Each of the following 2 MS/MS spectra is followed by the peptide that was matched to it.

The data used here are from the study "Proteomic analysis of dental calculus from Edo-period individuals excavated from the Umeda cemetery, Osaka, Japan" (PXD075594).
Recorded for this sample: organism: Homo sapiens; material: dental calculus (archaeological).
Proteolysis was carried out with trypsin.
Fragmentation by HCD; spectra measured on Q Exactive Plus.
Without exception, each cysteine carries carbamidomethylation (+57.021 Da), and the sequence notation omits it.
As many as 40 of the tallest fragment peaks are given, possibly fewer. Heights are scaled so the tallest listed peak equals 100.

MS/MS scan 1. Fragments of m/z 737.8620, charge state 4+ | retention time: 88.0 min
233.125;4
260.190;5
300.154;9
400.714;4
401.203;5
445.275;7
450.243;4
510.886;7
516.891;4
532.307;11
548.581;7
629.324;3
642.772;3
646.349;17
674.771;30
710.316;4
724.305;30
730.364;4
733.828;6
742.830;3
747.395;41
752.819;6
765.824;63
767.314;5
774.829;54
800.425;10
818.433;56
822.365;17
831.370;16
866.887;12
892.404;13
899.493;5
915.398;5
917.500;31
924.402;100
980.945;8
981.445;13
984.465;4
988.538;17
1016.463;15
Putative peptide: TM[Oxidation]TSHRSGETEDVTIADLAVATNSGQIK
Match confidence: 0.90
Measured neutral mass: 2947.419 Da
Fragment annotation:
924.402	b17++
765.824	b14-H2O++
818.433	y8
774.829	b14++
747.395	y7
917.500	y9
724.305	b13++
674.771	b12++
988.538	y10
646.349	y6
822.365	b15-H2O++
831.370	b15++
1016.463	b19++
981.445	b18++ 13C
866.887	b16++
532.307	y5
800.425	y8-H2O
300.154	internal IAD
980.945	b18++
445.275	y4
899.493	y9-H2O
401.203	y8-NH3++
915.398	b17-H2O++
516.891	b14+++
730.364	y7-NH3
400.714	y8-H2O++
629.324	y6-NH3

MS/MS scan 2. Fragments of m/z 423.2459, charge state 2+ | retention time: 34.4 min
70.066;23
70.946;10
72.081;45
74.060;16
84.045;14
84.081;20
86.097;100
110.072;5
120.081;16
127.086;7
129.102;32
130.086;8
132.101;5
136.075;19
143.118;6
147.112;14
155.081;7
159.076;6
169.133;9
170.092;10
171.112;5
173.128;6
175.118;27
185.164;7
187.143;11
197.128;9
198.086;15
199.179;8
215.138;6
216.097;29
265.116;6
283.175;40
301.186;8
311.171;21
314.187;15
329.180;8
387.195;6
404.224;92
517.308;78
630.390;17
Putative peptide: GGTIIGTAR
Match confidence: 0.85
Measured neutral mass: 844.477 Da
Fragment annotation:
86.097	L/I immonium
404.224	y4
517.308	y5
216.097	b3
175.118	y1
311.171	b4-H2O
630.390	y6
74.060	T immonium
198.086	b3-H2O
187.143	internal TI-CO
197.128	internal TI-H2O
301.186	a4
329.180	b4
215.138	internal TI
159.076	internal GT
387.195	y4-NH3
143.118	internal IG-CO
171.112	internal IG